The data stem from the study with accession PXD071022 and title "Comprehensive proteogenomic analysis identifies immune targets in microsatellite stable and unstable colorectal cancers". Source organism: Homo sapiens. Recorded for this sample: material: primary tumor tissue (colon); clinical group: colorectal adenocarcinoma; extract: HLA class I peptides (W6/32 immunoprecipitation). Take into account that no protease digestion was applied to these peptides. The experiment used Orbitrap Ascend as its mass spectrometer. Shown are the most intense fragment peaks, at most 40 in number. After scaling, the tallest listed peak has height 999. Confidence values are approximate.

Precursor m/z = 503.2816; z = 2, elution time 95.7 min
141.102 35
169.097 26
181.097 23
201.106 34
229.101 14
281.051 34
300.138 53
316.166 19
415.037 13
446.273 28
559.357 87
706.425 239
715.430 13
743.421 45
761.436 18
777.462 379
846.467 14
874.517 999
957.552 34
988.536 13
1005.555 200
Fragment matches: int. PA-CO (141.102); int. PA (169.097); a(2) (201.106); b(2) (229.101); b(3) (300.138); int. PAF (316.166); y(4) (446.273); y(5) (559.357); y(6) (706.425); y(7) (777.462); y(8) (874.517); precursor (1005.555)
Likeliest peptide: MPAFLRSAL 99%
Precursor error: +0.9 ppm; Bond coverage: 5 of 8; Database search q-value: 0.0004; From protein: U3 small nucleolar RNA-associated protein 4 homolog (UTP4, Q969X6); Precursor neutral mass: 1004.549 Da; Stretches of unproven order: R6-L9